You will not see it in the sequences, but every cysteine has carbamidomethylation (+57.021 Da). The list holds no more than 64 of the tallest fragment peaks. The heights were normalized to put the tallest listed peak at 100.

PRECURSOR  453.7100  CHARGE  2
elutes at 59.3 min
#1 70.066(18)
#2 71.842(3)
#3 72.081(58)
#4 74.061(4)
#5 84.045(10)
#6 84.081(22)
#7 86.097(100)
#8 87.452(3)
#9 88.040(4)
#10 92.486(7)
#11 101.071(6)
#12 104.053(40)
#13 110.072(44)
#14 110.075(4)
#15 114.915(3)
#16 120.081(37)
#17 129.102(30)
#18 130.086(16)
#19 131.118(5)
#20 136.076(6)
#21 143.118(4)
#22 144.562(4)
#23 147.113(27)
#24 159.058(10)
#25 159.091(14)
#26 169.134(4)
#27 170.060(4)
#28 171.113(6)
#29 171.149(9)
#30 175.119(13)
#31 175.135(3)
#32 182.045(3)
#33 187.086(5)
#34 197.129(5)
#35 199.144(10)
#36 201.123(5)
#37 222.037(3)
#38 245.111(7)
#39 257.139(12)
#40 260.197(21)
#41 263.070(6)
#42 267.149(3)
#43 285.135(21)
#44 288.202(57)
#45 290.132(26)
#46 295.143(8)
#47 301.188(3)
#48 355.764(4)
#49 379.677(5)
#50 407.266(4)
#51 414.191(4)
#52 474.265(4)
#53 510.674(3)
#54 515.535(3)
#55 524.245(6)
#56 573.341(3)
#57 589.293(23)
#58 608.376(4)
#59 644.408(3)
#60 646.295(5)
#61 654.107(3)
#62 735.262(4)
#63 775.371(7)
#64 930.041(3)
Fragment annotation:
y1 +R	175.119
y2 +I	288.202
y4 +AD	474.265
y5 +D	589.293
y6 +W	775.371
y6-NH3²⁺	379.677
a2	290.132
L/I immonium	86.097
D immonium	88.040
M immonium	104.053
W immonium	159.091
Best match: MWDADIR
Conf.: high, 98%
Chemical formula: C39H59N11O12S
Theoretical neutral mass: 905.4065 Da
Error: -1.2 ppm
Share of listed intensity explained: 37%
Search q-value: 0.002
Observed mass: 905.405 Da
Residues whose order the peaks leave open: A4-D5

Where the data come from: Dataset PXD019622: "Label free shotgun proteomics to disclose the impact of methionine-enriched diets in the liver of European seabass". Taxon: Dicentrarchus labrax. The sample: material: liver; time: 85 days of feeding. Digestion was done with trypsin. The measurements were made on Q Exactive.